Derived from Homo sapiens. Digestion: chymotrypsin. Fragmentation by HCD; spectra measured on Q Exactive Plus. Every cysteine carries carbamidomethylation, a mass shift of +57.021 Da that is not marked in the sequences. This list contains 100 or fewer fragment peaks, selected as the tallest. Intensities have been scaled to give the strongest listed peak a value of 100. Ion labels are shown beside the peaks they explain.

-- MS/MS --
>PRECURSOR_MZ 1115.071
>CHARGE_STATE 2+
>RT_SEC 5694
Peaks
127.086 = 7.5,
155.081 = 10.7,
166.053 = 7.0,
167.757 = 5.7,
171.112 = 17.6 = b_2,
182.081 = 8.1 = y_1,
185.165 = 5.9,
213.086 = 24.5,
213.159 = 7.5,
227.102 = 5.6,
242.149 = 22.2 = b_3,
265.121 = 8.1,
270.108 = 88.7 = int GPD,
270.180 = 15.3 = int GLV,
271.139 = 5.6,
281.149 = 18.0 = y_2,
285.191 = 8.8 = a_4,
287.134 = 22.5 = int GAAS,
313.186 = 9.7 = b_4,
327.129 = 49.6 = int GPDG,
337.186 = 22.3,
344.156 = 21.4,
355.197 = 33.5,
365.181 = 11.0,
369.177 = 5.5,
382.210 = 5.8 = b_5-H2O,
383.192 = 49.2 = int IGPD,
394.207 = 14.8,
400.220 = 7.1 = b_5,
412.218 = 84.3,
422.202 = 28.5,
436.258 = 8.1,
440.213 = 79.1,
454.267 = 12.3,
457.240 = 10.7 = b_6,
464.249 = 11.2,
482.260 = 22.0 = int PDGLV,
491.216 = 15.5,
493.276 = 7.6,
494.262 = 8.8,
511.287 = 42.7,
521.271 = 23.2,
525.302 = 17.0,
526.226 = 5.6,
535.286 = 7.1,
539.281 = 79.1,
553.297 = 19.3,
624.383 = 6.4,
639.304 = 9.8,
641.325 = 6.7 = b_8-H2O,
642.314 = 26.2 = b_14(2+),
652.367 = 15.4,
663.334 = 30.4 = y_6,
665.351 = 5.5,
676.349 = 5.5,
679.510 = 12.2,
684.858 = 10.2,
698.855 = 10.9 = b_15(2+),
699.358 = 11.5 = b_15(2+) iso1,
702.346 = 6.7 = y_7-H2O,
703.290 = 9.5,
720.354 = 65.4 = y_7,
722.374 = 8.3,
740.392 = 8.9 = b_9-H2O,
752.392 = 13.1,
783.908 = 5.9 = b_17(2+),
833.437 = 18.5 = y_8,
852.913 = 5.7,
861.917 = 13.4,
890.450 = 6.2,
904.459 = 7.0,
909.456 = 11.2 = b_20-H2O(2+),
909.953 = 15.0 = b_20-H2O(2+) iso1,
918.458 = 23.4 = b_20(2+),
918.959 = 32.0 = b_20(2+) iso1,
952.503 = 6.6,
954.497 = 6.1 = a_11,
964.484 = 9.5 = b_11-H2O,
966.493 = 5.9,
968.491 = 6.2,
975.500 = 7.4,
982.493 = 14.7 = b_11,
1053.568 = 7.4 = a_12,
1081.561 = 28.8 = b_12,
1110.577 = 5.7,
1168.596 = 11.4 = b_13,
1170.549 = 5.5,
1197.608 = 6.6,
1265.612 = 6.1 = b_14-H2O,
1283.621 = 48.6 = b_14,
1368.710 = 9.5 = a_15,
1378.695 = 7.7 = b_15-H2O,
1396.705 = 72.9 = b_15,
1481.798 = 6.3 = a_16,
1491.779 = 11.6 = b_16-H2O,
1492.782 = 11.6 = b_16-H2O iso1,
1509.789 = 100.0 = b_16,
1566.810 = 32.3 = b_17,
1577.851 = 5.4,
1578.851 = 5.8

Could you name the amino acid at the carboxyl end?
Tyrosine, i.e. Y.

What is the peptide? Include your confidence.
{"LGAASGTTVSHVSDIIGPDGLVY": 0.99}

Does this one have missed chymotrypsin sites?
2: after L1 and L21.

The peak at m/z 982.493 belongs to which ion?
Peak at m/z 982.493, assigned b_11: the first 11 residues (LGAASGTTVSH), charge 1+.

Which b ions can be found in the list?
b2, b3, b4, b5, b6, b11, b12, b13, b14, b15, b16, b17 and b20.

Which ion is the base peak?
Assignment for m/z 1509.789: b_16, i.e. the first 16 residues (LGAASGTTVSHVSDII), charge 1+.